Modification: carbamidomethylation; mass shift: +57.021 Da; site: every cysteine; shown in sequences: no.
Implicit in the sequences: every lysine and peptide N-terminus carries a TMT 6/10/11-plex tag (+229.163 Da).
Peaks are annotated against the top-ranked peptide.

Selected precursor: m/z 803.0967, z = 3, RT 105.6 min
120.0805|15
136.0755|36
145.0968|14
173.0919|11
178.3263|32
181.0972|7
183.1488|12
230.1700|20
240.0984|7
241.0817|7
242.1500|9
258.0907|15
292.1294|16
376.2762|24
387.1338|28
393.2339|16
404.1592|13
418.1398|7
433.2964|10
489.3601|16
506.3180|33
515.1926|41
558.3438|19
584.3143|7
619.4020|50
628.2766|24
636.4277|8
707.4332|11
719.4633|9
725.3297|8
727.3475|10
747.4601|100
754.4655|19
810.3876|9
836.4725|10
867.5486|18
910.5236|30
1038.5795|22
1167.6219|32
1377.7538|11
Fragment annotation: 136.08 is Y immonium; 145.10 is int. TA-CO; 173.09 is int. TA; 230.17 is tag ion; 242.15 is int. LQ; 258.09 is int. PC; 292.13 is int. QY; 387.13 is int. PCE; 393.23 is b1; 418.14 is int. CEQ; 506.32 is b2; 515.19 is int. PCEQ; 619.40 is b3; 628.28 is int. PCEQL; 719.46 is a4; 725.33 is int. PIPCEQ; 727.35 is int. PCEQLV; 747.46 is b4; 910.52 is b5; 1038.58 is b6; 1167.62 is b7; 1377.75 is b9
Proposed sequence: YLLQYQEPIPCEQLVTAL
How sure: 0.90
Modifications: only the fixed ones | Molecular formula: C108[13C]4H176N23[15N]O32S | Theoretical neutral mass: 2406.2708 Da | Error: -1.0 ppm | Explained intensity: 69% | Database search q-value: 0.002 | Organism: Homo sapiens | Neutral mass: 2406.268 Da | Order not fixed by the main ion series: P8-I9, P10-L18

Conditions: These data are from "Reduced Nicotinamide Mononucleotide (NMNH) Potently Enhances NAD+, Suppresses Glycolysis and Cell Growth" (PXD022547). The sample analysed here came from Homo sapiens. The proteins had been digested by trypsin. The fragmentation method was HCD, and the measurements were made on Orbitrap Fusion Lumos.